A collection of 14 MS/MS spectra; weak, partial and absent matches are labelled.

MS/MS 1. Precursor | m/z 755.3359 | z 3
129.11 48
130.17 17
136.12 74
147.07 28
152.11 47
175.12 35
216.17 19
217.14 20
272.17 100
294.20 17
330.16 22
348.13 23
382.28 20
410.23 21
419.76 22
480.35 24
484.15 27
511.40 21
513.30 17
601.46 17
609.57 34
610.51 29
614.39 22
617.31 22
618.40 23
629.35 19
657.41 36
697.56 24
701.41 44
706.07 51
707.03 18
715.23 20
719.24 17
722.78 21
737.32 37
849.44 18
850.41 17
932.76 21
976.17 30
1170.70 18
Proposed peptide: no reliable match
Measured neutral mass: 2262.986 Da

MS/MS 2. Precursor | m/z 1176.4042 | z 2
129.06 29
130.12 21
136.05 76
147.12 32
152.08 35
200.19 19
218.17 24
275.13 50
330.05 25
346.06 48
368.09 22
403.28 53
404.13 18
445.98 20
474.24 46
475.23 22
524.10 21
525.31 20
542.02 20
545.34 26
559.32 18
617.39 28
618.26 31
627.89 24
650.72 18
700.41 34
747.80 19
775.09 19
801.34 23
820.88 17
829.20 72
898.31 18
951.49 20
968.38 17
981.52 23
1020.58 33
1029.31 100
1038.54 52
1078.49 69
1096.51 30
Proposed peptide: SDREET(ph)ESS(ph)EGEET(ph)AAGAGAK with an M+1 precursor (confidence 30%); SDREET(ph)ES(ph)S(ph)EGEETAAGAGAK with an M+1 precursor (confidence 30%); SDREET(ph)ES(ph)SEGEET(ph)AAGAGAK with an M+1 precursor (confidence 15%); SDREETES(ph)S(ph)EGEET(ph)AAGAGAK with an M+1 precursor (confidence 10%)
These differ only in where the modification sits.
Measured neutral mass: 2350.794 Da (M+1 peak)
Explained peaks for the first candidate:
- 829.20: b7-H3PO4
- 403.28: y5
- 275.13: y3
- 346.06: y4
- 474.24: y6
- 147.12: y1
- 129.06: y1-H2O
- 617.39: b5
- 545.34: y7
- 218.17: y2
- 200.19: y2-H2O
- 404.13: y5 13C

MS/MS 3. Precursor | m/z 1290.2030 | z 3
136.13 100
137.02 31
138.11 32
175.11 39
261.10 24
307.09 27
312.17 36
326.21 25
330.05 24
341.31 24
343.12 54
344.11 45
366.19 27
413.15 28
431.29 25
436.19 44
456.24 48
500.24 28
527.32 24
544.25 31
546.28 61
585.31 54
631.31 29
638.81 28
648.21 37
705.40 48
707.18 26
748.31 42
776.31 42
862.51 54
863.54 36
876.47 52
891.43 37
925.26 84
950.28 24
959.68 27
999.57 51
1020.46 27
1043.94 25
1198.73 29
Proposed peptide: no confident match
Measured neutral mass: 3867.587 Da

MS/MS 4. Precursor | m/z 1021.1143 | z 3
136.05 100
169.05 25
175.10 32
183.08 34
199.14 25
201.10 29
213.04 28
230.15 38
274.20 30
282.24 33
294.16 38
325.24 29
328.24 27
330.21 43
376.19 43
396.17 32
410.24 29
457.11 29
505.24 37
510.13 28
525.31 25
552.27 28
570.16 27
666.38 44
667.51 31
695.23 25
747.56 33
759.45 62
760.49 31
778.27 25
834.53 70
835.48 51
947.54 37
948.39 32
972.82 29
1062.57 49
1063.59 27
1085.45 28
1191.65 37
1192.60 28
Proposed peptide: unassigned
Measured neutral mass: 3060.321 Da

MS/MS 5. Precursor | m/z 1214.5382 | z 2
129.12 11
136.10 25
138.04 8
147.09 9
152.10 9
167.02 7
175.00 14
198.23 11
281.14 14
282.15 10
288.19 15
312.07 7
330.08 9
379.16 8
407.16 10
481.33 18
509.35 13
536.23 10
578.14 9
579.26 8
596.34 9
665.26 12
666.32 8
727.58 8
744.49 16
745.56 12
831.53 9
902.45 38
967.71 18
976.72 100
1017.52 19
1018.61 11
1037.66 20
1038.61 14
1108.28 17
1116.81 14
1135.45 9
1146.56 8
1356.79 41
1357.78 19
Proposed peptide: S(ph)KTPPSNLS(ph)PIEDASPTEELR (confidence 55%); S(ph)KT(ph)PPSNLSPIEDASPTEELR (confidence 20%); SKT(ph)PPSNLS(ph)PIEDASPTEELR (confidence 15%)
These differ only in where the modification sits.
Measured neutral mass: 2427.062 Da
Explained peaks for the first candidate:
- 1356.79: y12
- 902.45: y8
- 1357.78: y12 13C
- 1017.52: y9
- 967.71: y18-H3PO4^2 or y17^2
- 744.49: y6
- 288.19: y2
- 175.00: y1
- 1018.61: y9 13C
- 198.23: b2-H3PO4
- 536.23: b10-H3PO4^2
- 831.53: y7
- 379.16: b3-H2O
- 1146.56: y10
- 727.58: y6-NH3

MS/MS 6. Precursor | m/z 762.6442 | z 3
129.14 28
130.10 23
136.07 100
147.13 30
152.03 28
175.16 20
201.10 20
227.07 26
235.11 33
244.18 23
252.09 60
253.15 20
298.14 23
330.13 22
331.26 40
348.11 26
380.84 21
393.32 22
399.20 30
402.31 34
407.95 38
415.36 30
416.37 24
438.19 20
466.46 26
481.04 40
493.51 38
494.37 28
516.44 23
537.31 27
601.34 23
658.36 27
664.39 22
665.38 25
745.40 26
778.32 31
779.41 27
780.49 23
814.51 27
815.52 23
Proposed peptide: unidentified
Measured neutral mass: 2284.911 Da

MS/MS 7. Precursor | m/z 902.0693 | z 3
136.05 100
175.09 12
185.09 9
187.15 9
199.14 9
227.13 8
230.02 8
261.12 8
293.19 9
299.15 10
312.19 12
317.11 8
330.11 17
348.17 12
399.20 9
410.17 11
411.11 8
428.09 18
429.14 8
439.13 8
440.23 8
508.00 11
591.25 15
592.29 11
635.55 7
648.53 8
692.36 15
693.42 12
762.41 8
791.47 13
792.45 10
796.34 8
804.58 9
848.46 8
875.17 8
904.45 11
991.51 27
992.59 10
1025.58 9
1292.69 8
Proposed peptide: unknown
Measured neutral mass: 2703.186 Da

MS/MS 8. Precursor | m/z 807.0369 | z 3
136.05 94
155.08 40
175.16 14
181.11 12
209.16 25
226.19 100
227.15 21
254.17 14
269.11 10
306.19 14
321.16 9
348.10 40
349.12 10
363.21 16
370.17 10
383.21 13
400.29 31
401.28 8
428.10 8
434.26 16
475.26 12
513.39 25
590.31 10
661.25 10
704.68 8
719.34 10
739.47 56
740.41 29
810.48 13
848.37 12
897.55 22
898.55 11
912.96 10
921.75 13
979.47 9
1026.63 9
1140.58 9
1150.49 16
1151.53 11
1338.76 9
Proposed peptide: (pyro)-QPPGVPNGPSS(ph)PTNESAPELPQR (confidence 75%); (pyro)-QPPGVPNGPS(ph)SPTNESAPELPQR (confidence 15%); (pyro)-QPPGVPNGPSSPT(ph)NESAPELPQR (confidence 5%)
These differ only in where the modification sits.
Measured neutral mass: 2418.089 Da
Explained peaks for the first candidate:
- 739.47: y6
- 400.29: y3
- 740.41: y6 13C
- 513.39: y4
- 209.16: b2
- 897.55: y8
- 363.21: b4
- 434.26: a5
- 175.16: y1
- 306.19: b3
- 383.21: y3-NH3
- 810.48: y7
- 181.11: a2
- 898.55: y8 13C
- 370.17: y6^2
- 1026.63: y9
- 979.47: y18^2
- 1140.58: y10
- 1338.76: y12
- 704.68: y13-H3PO4^2
- 401.28: y3 13C

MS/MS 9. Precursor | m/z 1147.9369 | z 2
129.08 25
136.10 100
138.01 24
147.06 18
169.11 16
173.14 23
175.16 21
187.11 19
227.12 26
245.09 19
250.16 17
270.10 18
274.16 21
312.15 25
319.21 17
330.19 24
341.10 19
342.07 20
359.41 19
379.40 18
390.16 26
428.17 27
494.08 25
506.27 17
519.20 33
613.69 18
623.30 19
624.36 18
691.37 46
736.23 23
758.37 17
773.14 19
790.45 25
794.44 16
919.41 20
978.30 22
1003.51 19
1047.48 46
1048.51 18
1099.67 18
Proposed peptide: not identified
Measured neutral mass: 2293.859 Da

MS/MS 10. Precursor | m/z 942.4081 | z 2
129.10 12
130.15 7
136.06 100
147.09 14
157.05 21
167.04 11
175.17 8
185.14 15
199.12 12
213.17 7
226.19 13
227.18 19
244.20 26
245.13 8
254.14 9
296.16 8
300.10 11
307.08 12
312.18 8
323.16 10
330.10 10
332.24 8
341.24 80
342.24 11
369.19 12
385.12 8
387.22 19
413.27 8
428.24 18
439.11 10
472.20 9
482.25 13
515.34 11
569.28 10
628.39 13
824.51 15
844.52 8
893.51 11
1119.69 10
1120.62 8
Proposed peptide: SPSDLS(ph)PES(ph)PVLSSPPK (confidence 85%)
Calculated monoisotopic mass: 1882.8003 Da
Mass error: +0.7 ppm
Measured neutral mass: 1882.802 Da
Residues the ladder does not order: S1-P2, S3-D4, L5-S9, P10-V11
Explained peaks:
- 341.24: y3
- 244.20: y2 or a3
- 157.05: a2
- 387.22: b4
- 227.18: y2-NH3
- 428.24: y4
- 824.51: y8
- 185.14: b2
- 147.09: y1
- 226.19: y2-H2O
- 482.25: b5-H2O
- 628.39: y6
- 129.10: y1-H2O
- 369.19: b4-H2O
- 167.04: b2-H2O
- 515.34: y5
- 323.16: y3-H2O
- 1119.69: y11-H3PO4
- 569.28: b6-H3PO4
- 254.14: b3-H2O
- 472.20: a5

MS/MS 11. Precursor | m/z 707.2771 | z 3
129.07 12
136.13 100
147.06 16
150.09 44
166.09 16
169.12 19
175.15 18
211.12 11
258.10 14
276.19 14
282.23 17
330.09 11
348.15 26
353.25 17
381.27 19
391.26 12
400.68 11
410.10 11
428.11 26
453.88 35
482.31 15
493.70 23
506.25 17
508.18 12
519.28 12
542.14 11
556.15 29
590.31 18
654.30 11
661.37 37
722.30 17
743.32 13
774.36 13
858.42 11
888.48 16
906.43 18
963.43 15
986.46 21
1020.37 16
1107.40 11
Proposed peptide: APLVASDSSSSGGS(ph)DSEDDEK (confidence 75%); APLVASDSSSSGGSDS(ph)EDDEK (confidence 10%)
These differ only in where the modification sits.
Measured neutral mass: 2118.809 Da
Explained peaks for the first candidate:
- 453.88: y8-H3PO4^2
- 381.27: b4
- 169.12: b2
- 906.43: y8-H3PO4
- 282.23: b3
- 506.25: y4
- 722.30: y6
- 353.25: a4
- 147.06: y1
- 1020.37: y10-H3PO4
- 963.43: y9-H3PO4
- 482.31: y9-H3PO4^2
- 276.19: y2
- 258.10: y2-H2O
- 743.32: b16^2
- 129.07: y1-H2O
- 391.26: y3
- 654.30: b7
- 1107.40: y11-H3PO4

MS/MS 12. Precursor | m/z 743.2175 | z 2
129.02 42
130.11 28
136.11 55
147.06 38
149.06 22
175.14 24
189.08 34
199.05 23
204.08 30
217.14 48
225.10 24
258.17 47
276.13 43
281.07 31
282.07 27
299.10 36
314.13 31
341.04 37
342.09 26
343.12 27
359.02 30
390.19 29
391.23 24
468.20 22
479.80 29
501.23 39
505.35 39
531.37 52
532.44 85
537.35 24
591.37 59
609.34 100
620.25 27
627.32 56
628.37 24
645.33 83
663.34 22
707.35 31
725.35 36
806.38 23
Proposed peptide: TDDT(ph)S(ph)GEDNDEK (confidence 65%); T(ph)DDTS(ph)GEDNDEK (confidence 20%); T(ph)DDT(ph)SGEDNDEK (confidence 15%)
These differ only in where the modification sits.
Measured neutral mass: 1484.420 Da
Explained peaks for the first candidate:
- 217.14: b2
- 276.13: y2
- 129.02: y1-H2O
- 505.35: y4
- 147.06: y1
- 189.08: a2
- 314.13: b3-H2O
- 620.25: y5
- 199.05: b2-H2O
- 806.38: y7

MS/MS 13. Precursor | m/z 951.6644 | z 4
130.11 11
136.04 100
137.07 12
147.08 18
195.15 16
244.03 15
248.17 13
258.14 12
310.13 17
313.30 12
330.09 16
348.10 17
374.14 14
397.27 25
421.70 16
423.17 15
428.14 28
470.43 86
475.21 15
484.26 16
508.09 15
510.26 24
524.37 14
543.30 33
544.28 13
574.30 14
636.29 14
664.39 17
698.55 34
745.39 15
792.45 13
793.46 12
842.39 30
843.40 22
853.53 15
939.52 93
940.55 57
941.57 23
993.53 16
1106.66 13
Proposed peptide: not identified
Measured neutral mass: 3802.628 Da

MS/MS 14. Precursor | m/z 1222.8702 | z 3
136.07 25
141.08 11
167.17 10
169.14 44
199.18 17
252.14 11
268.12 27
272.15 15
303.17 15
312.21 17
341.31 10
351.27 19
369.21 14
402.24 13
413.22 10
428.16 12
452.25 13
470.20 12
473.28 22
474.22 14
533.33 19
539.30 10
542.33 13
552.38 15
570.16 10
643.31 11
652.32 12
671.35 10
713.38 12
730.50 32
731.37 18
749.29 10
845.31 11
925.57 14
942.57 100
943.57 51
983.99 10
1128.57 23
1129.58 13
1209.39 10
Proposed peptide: no peptide assigned
Measured neutral mass: 3665.589 Da

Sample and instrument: Sampled organism(s): Mus musculus. MS instrument: Orbitrap Fusion Lumos. Low-resolution MS/MS; allow 0.5 m/z on fragment masses.